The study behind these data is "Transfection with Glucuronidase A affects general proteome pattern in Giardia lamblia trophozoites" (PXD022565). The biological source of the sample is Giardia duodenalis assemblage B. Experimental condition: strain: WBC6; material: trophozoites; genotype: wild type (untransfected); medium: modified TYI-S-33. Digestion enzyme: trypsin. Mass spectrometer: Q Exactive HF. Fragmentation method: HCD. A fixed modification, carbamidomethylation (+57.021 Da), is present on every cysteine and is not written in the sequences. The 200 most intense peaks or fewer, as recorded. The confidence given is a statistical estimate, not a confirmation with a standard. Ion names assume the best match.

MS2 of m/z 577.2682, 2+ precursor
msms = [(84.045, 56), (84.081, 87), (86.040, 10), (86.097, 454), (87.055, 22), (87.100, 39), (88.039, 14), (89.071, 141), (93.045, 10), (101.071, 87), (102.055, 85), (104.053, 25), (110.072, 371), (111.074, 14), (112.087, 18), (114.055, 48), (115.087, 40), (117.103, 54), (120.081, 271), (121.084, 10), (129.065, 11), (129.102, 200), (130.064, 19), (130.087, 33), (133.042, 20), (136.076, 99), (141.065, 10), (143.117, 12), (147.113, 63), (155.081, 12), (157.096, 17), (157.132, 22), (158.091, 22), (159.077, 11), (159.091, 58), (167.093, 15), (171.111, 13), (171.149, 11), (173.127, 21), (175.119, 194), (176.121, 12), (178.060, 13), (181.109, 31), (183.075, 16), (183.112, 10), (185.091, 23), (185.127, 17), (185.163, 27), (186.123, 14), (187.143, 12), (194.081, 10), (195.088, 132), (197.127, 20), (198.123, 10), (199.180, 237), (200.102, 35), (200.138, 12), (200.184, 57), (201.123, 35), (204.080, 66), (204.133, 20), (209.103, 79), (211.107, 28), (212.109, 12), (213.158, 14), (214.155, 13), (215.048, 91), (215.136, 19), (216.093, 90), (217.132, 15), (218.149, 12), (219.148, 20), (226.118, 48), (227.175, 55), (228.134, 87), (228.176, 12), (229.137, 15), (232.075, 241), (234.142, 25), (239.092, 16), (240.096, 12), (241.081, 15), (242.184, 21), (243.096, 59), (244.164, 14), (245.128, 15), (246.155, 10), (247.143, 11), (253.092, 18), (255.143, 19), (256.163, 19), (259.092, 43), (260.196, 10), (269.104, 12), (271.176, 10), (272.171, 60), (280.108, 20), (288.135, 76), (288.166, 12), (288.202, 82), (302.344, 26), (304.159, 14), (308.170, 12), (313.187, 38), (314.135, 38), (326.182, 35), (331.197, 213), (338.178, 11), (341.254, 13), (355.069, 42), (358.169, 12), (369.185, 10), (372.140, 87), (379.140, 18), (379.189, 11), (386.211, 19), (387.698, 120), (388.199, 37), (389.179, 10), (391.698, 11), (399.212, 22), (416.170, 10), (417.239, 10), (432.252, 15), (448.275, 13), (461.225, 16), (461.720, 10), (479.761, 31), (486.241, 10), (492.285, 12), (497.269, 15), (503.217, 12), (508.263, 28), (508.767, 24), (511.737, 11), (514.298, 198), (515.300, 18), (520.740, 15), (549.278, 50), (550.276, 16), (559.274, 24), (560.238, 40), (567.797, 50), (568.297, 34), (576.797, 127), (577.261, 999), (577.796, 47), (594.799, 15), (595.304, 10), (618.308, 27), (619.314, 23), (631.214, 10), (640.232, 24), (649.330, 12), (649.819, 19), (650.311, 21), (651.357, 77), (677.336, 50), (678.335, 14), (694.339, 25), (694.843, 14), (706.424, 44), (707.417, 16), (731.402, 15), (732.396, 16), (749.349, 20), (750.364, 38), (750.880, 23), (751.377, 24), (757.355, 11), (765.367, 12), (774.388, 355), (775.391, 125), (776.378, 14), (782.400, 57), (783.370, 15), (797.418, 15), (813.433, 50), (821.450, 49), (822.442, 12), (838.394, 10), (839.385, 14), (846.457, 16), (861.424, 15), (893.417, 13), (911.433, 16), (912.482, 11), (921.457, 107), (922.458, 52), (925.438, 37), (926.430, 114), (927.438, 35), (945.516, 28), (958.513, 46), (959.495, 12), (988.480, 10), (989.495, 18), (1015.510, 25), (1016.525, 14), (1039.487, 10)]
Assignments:
m/z 175.119: y(1)
m/z 288.202: y(2)
m/z 514.298: y(4)
m/z 651.357: y(5)
m/z 326.182: y(5)²⁺
m/z 782.400: y(6)
m/z 911.433: y(7)
m/z 520.740: y(8)²⁺
m/z 114.055: b(1)
m/z 243.096: b(2)
m/z 372.140: b(3)
m/z 158.091: y(1)-NH3
m/z 271.176: y(2)-NH3
m/z 497.269: y(4)-NH3
m/z 765.367: y(6)-NH3
m/z 511.737: y(8)-H2O²⁺
m/z 84.045: Imm-E-H2O
m/z 86.097: Imm-L/I
m/z 102.055: Imm-E
m/z 104.053: Imm-M
m/z 110.072: Imm-H
m/z 112.087: Imm-R-NH3
m/z 87.100: Imm-L/I 13C
m/z 111.074: Imm-H 13C
m/z 176.121: y(1) 13C
m/z 515.300: y(4) 13C
Candidate peptides:
1. [Acetyl]-AEEMHPELR	0.95
Modified residues: acetylation on the N-terminus
Calculated monoisotopic mass: 1152.5234 Da
Precursor mass error: -1.3 ppm
Cleavages seen: 7 of 8
Observed mass: 1152.522 Da
Residues whose order the peaks leave open: P6-E7
Apparently also in the isolation window: ACFPQYNPR, 2+, precursor 576.77. Ions: b(2) 232.075, y(2) 272.171, b(3) 379.140, y(4) 549.278, y(5) 677.336, y(6) 774.388, y(7) 921.457